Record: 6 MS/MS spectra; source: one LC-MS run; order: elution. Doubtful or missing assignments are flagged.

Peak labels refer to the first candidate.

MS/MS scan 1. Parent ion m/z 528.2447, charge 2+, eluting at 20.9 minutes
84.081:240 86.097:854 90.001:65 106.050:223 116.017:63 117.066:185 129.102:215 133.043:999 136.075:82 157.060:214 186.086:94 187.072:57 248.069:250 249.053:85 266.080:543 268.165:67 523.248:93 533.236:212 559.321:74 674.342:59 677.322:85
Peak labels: none
Ranked matches: unidentified

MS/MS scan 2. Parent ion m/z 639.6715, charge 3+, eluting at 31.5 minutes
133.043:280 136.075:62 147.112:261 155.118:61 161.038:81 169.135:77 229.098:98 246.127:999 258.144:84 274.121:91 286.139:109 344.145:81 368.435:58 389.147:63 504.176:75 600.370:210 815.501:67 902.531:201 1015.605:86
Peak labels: none
Ranked matches: no peptide assigned

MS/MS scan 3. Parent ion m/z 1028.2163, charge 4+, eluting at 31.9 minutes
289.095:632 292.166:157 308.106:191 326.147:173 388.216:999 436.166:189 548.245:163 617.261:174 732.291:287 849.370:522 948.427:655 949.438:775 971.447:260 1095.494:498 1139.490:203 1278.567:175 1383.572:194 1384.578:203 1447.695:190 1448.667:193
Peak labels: 388.216 = y(4); 548.245 = y(5); 971.447 = y(10); 1447.695 = y(14); 849.370 = b(8); 948.427 = b(9); 1095.494 = b(10); 1383.572 = b(12); 1139.490 = y(12)-17; 289.095 = internal-C(cam)Q; 292.166 = internal-YK; 308.106 = internal-FC(cam); 617.261 = internal-PGGNYQ; 949.438 = b(9) M+1; 1384.578 = b(12) M+1
Ranked matches:
1. KADDGQAYVFC(cam)QYAPGGNYQDQSVYKQGPPASAC(cam)PSGK	0.60
2. none of these	0.40

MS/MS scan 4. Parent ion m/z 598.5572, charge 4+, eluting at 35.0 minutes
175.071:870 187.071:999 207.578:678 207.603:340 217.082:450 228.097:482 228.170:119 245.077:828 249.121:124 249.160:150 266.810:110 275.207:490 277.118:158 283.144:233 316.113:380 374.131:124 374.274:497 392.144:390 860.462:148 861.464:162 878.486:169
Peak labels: 275.207 = y(2); 374.274 = y(3); 878.486 = y(7); 175.071 = b(2); 861.464 = y(7)-17; 228.097 = b(3)-18; 316.113 = internal-ADE; 392.144 = internal-DEF
Ranked matches:
1. SSADEFYLGETGKKFLEDVKK	0.60
2. none of these	0.40

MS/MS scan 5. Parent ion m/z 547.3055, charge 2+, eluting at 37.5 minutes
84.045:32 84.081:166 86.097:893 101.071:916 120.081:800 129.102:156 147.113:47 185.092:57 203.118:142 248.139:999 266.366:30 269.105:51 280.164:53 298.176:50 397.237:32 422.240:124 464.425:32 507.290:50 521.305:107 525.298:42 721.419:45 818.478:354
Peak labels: none
Ranked matches: not identified

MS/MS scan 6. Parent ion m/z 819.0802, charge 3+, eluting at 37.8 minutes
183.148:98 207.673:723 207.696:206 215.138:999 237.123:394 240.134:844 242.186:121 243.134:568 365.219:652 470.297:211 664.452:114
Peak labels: 237.123 = y(2); 365.219 = y(3); 243.134 = b(2); 470.297 = b(4); 215.138 = a(2); 242.186 = internal-IK
Ranked matches:
1. IEKVEILRDFYC(cam)NC(cam)HIKFA	0.60
2. none of these	0.40

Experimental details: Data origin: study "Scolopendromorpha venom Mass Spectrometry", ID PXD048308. Whole venoms from individual scolopendromorph centipedes were digested with trypsin and analysed by LC-MS/MS to characterise venom protein composition. Each individual venom sample was injected in technical triplicate, with spiked E. coli protein standards for label-free quantification. Recorded for this sample: organism: Hemiscolopendra marginata; material: whole venom; extract: tryptic digest with spiked E. coli protein standards. The digesting enzyme was trypsin. For these measurements the instrument was Q Exactive HF.